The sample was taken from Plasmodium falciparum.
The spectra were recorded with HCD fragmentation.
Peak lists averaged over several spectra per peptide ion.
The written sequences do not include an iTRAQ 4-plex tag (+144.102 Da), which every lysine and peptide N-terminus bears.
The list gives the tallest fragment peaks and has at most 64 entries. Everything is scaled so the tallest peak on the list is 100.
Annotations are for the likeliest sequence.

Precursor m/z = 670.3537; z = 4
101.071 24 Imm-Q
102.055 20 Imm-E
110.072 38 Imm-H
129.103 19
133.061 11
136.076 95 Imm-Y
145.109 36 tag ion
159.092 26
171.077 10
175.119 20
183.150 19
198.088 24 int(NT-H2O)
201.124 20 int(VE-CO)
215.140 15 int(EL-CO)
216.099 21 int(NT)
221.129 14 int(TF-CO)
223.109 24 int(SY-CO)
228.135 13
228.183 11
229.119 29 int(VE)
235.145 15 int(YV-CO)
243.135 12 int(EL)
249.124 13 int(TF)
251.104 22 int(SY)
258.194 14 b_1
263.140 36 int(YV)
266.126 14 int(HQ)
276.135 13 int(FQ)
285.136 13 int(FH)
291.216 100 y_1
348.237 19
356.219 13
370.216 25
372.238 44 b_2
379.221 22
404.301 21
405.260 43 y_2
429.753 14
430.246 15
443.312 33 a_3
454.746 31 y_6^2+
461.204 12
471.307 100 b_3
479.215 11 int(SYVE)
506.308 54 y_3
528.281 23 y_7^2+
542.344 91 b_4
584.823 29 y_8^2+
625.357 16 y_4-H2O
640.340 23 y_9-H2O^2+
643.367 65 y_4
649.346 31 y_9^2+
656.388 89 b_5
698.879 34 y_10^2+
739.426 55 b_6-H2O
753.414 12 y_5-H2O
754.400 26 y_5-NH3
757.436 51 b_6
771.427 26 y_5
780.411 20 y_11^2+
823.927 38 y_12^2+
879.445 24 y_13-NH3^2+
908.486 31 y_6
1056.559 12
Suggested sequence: INVANTFQSYVELFHQHTNK (high)
Formula: C116[13C]6H184N32[15N]2O34
Calculated mass: 2677.3856 Da
Matched intensity: 85%
Backbone bonds with an ion: 18 of 19
Residues the ladder does not order: F7-Q8